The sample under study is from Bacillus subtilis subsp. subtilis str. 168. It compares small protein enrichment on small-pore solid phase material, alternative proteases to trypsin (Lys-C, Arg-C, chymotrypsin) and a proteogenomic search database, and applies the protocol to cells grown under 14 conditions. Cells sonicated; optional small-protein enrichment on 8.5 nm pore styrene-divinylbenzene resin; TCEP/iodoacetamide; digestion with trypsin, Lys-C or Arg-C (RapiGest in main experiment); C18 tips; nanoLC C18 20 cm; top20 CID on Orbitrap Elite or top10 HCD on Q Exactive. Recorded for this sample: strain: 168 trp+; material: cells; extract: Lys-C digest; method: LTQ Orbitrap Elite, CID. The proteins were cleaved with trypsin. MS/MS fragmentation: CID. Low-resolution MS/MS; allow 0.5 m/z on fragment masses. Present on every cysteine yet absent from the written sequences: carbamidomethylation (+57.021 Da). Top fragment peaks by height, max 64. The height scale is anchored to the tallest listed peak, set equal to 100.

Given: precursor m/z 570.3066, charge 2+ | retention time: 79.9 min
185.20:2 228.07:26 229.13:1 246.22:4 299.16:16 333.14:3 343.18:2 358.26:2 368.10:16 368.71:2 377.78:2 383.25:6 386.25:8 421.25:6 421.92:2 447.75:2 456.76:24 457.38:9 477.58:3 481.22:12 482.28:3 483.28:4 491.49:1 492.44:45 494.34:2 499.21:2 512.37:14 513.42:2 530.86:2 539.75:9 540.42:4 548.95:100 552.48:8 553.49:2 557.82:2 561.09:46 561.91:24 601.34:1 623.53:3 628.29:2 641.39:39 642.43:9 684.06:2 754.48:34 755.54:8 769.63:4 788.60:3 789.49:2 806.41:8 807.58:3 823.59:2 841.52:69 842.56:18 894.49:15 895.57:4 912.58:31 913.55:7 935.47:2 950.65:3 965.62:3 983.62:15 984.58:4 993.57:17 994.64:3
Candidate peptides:
1. [Carbamyl]-LAASLEEHVK | 0.90
Molecular formula: C49H82N14O17
Error: +0.4 ppm
Bonds covered: 9 of 9
Taxon: Bacillus subtilis
Measured neutral mass: 1138.599 Da
Order not fixed by the main ion series: none
Explained peaks: b2 at 228.07, y2 at 246.22, b3 at 299.16, b4-H2O at 368.10, y3 at 383.25, b4 at 386.25, y7(2+) at 421.25, y8(2+) at 456.76, y9(2+) at 492.44, y4-H2O at 494.34, b5 at 499.21, y4 at 512.37, y4 M+1 at 513.42, parent-H2O(2+) at 561.09, b6 at 628.29, y5 at 641.39, y5 M+1 at 642.43, y6 at 754.48, y6 M+1 at 755.54, y7-H2O at 823.59, y7 at 841.52, y7 M+1 at 842.56, b8 at 894.49, y8 at 912.58, y8 M+1 at 913.55, y9 at 983.62, y9 M+1 at 984.58, b9 at 993.57, b9 M+1 at 994.64